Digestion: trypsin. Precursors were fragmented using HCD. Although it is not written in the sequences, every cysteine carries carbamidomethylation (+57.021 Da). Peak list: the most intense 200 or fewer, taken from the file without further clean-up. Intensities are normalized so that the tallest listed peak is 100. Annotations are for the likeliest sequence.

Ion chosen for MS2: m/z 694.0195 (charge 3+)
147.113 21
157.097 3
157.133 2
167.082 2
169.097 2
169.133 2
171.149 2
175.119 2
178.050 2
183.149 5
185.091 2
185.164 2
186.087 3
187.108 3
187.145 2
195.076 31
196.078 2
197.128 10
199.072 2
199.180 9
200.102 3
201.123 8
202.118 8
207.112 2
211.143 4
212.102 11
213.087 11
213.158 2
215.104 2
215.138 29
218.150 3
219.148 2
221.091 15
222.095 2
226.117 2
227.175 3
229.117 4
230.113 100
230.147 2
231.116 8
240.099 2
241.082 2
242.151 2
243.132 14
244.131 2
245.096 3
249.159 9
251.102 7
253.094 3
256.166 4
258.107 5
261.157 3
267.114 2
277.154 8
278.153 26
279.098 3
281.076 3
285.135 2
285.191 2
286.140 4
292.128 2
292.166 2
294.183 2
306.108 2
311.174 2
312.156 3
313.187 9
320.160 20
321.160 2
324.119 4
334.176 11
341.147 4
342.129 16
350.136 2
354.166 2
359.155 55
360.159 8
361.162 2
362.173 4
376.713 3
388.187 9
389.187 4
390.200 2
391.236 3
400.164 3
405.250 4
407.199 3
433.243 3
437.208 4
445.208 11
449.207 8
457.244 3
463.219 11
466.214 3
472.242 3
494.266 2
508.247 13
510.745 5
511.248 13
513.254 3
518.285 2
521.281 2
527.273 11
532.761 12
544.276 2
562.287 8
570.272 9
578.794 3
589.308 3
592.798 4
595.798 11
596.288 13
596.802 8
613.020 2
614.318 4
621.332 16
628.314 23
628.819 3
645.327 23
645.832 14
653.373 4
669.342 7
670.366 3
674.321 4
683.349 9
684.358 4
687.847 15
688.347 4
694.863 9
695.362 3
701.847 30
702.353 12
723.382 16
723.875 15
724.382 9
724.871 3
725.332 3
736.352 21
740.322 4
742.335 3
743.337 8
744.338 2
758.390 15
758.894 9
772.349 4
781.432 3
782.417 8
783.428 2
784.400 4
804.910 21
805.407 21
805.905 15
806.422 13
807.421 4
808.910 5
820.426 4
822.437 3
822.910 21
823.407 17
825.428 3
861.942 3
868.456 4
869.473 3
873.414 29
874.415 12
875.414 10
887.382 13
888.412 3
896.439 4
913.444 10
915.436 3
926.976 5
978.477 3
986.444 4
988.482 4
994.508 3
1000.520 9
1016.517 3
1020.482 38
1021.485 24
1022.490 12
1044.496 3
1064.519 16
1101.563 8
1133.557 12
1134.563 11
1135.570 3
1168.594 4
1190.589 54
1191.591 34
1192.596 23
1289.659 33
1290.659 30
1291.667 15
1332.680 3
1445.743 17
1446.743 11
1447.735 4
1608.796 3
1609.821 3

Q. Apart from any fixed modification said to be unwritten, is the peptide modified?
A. None.

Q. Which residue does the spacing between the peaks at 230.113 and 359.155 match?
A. The gap is 129.042, which matches glutamate (E), residue mass 129.043.

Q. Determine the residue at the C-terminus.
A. Lysine, K.

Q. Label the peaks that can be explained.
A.
ion	m/z
y1+	147.113
internal GV	157.097
internal IT-CO	187.145
internal IT-H2O	197.128
internal DI-CO	201.123
a2+	202.118
b2-H2O+	212.102
b2-NH3+	213.087
internal IT	215.138
internal YG	221.091
internal YG isotope	222.095
internal DI	229.117
b2+	230.113
b2+ isotope	231.116
internal QE-H2O	240.099
internal EI	243.132
internal IY-CO	249.159
internal HD	253.094
internal GVV	256.166
internal QE	258.107
internal IY	277.154
y2+	278.153
internal FH	285.135
internal GVVG	313.187
internal YGV	320.160
internal YGV isotope	321.160
internal IYG	334.176
b3-H2O+	341.147
b3-NH3+	342.129
b3+	359.155
b3+ isotope	360.159
b3+ 2nd isotope	361.162
y3-H2O+	389.187
internal FHD	400.164
y3+	407.199
internal IYGV	433.243
y7++	437.208
internal EIYG	463.219
b4+	472.242
y4+	508.247
y8++	510.745
y10++	595.798
y5+	621.332
y11++	645.327
y11++ isotope	645.832
b6-H2O+	674.321
y13++	723.382
y6+	736.352
y14++	804.910
y14++ isotope	805.407
y14++ 2nd isotope	805.905
y7+	873.414
y7+ isotope	874.415
y7+ 2nd isotope	875.414
y8+	1020.482
y8+ isotope	1021.485
y8+ 2nd isotope	1022.490
y9+	1133.557
y9+ isotope	1134.563
y9+ 2nd isotope	1135.570
y10+	1190.589
y10+ isotope	1191.591
y10+ 2nd isotope	1192.596
y11+	1289.659
y11+ isotope	1290.659
y11+ 2nd isotope	1291.667
y13+	1445.743
y13+ isotope	1446.743
y13+ 2nd isotope	1447.735
y14+	1608.796

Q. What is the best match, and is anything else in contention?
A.
- TQEIYGVVGIFHDITEMK (confidence 0.99)